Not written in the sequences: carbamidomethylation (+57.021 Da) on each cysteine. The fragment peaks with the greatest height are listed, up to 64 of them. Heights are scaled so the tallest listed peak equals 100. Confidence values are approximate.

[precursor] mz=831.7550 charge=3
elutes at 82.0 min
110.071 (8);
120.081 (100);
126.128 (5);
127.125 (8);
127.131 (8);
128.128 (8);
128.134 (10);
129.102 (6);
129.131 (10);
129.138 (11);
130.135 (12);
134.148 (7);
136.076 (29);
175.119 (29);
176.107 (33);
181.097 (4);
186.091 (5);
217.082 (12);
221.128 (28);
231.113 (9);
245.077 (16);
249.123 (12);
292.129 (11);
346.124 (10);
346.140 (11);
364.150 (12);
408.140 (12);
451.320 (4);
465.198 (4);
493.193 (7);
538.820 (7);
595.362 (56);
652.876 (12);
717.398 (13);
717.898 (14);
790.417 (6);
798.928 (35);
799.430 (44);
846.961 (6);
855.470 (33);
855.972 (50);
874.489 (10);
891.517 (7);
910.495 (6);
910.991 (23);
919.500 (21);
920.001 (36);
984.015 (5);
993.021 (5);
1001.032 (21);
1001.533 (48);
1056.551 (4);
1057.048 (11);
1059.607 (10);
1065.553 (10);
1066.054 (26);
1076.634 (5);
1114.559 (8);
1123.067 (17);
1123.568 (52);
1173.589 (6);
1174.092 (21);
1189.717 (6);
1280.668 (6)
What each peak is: immonium F (120.08), y11 2+ (595.36), y15 2+ 13C (855.97), y17 2+ 13C (1001.53), y14 2+ 13C (799.43), y16 2+ 13C (920.00), y14 2+ (798.93), y15 2+ (855.47), y1 (175.12), immonium Y (136.08), a2 (221.13), y16-NH3 2+ (910.99), y17 2+ (1001.03), y16 2+ (919.50), y19 2+ (1123.07), int(DE) (245.08), y13 2+ 13C (717.90), y13 2+ (717.40), int(TD) (217.08), b2 (249.12), y12 2+ (652.88), int(DEY) (408.14), b3 (364.15), int(YQ) (292.13), b3-H2O (346.14), y18-NH3 2+ (1057.05), y8-NH3 (874.49), int(TDE) (346.12), y18 2+ (1065.55), y10-NH3 (1059.61), b2-H2O (231.11), y19-NH3 2+ (1114.56), b4 (493.19), y10 2+ (538.82), y8 (891.52), y11 (1189.72), y16-H2O 2+ (910.50), y14-NH3 2+ (790.42), y20 2+ (1173.59), y15-NH3 2+ (846.96), y10 (1076.63), y18-H2O 2+ (1056.55), a4 (465.20)
Sequence: FTDEYQLYEDIGKGAFSVVRR (0.99)
Modified residues: none
Molecular formula: C113H169N29O35
Precursor mass error: +3.8 ppm
Explained intensity: 76%
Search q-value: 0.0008
Source protein: Calcium/calmodulin-dependent protein kinase type II subunit beta (Camk2b, P28652)
Location: 10-30
Organism: Mus musculus
Neutral mass: 2492.243 Da

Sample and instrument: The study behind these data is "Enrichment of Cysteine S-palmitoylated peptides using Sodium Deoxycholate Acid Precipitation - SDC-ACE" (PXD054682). The study's record names Acyrthosiphon pisum and Mus musculus. Conditions of this sample: material: tissue membrane protein fraction (pooled TMT mix of six tissues); tmt channels: kidney, heart, brain, liver, brown adipose tissue, white adipose tissue (2 replicates each), tissue mixture; extract: SDC-ACE enriched de-palmitoylated peptides; method: TMTpro labelling, high pH RP fractionation, Orbitrap Exploris 480, HCD; fraction: high pH fraction 03. Proteolytic enzyme: trypsin. Method used for fragmentation: HCD.